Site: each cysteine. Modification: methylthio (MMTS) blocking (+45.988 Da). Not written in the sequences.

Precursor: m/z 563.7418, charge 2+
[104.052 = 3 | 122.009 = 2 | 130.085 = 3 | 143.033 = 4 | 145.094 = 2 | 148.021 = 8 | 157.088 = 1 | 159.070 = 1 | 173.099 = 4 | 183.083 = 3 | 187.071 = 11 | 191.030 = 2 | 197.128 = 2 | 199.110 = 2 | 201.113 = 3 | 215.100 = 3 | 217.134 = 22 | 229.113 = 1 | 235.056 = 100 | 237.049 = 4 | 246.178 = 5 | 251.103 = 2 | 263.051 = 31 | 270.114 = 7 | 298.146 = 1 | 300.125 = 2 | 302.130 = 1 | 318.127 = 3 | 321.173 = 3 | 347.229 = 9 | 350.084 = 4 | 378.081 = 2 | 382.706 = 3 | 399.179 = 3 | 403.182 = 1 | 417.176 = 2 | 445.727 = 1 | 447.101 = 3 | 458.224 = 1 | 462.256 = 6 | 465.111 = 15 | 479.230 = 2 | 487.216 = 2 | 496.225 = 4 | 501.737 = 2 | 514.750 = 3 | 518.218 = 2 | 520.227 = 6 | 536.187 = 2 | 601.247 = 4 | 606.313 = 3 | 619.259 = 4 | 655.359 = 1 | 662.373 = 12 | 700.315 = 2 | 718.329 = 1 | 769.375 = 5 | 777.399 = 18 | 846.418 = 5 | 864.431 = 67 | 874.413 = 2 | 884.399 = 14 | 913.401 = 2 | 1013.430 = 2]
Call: (+26.02)-SCSDVTDTVK
Confidence in the match: highly likely
Modifications: an acetaldehyde adduct on the N-terminus
Calculated monoisotopic mass: 1125.4682 Da
Mass error: +0.7 ppm
Matched intensity: 62%
Protein: Piwi domain-containing protein (HPBE_LOCUS10154, A0A183FQV4)
Precursor neutral mass: 1125.469 Da
Residues whose order the peaks leave open: V5-T6, V9-K10
Assignments:
m/z 246.18: y2
m/z 347.23: y3
m/z 462.26: y4
m/z 662.37: y6
m/z 777.40: y7
m/z 864.43: y8
m/z 1013.43: y9
m/z 263.05: b2
m/z 350.08: b3
m/z 465.11: b4
m/z 130.09: y1-NH3
m/z 846.42: y8-H2O
m/z 447.10: b4-H2O
m/z 235.06: a2
m/z 318.13: int(TDT)
m/z 403.18: int(SDVT)

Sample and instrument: The analysed material came from Heligmosomoides polygyrus bakeri. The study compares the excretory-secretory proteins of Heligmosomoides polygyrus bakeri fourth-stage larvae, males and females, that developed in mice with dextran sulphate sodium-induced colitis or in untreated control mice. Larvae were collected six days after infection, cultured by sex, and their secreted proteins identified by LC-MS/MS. Recorded for this sample: material: excretory-secretory products; time: L4 stage (6 days post infection). Enzyme used for proteolysis: trypsin. The mass spectrometer was LTQ Orbitrap Elite.